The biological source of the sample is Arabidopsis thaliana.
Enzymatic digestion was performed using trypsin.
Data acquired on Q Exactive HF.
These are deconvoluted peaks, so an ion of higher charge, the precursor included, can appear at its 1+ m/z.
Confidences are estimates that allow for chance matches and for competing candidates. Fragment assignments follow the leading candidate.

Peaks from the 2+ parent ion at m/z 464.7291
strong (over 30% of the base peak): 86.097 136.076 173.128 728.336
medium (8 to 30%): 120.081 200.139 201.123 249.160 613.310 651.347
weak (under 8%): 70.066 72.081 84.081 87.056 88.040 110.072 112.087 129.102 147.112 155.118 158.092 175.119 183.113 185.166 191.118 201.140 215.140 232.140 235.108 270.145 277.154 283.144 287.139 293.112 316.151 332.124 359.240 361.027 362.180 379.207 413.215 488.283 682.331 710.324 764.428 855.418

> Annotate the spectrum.
ion	m/z
imm. L/I	86.097
imm. R-NH3	112.087
imm. F	120.081
y(1)-NH3	158.092
a(2)	173.128
y(1)	175.119
b(2)-H2O	183.113
b(2)	201.123
y(2)	232.140
int. FS	235.108
b(3)	316.151
y(3)-NH3	362.180
y(3)	379.207
y(5)	613.310
y(6)-H2O	710.324
y(6)	728.336

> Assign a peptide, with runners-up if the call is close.
SLS[Formyl]FSFGR (prob. 90%)

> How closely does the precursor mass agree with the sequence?
Taking 464.7298 as the calculated m/z, the error equals -1.5 ppm.

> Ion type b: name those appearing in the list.
b2 and b3.

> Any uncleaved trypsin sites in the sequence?
No missed cleavages.